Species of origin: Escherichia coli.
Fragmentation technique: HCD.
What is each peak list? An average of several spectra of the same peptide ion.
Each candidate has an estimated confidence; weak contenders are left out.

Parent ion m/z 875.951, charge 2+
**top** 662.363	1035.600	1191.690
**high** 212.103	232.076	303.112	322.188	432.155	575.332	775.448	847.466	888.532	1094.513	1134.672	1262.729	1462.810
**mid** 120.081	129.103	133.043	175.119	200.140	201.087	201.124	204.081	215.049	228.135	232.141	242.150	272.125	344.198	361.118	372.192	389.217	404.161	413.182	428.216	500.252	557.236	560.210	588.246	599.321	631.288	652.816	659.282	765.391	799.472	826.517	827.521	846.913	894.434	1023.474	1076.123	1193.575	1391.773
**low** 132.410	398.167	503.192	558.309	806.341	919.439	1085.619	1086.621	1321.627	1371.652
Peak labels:
175.119 → y1+ +R
232.141 → y2+ +G
575.332 → y5+ +PFV
662.363 → y6+ +S
775.448 → y7+ +I
888.532 → y8+ +L
1035.600 → y9+ +F
1134.672 → y10+ +V
1191.690 → y11+ +G
1262.729 → y12+ +A
232.076 → b2+ +AC(+57.02)
303.112 → b3+ +A
560.210 → b5+ +E(+57.02)A
558.309 → y5-NH3+
204.081 → a2+
201.124 → internal-IS
228.135 → internal-AGV
344.198 → internal-PFV
120.081 → Imm-F
133.043 → Imm-C(cam)
Peptide: AC(+57.02)AE(+57.02)AGVFLISPFVGR
Estimated probability: 85%
Other candidates: (+57.02)-AC(+57.02)AEAGVFLISPFVGR [10%]
Modified residues: carbamidomethylation on C2 and carbamidomethylation on E4; Monoisotopic mass: 1749.8872 Da; Matched intensity: 56%; Residues whose order the peaks leave open: A1-C2, P12-V14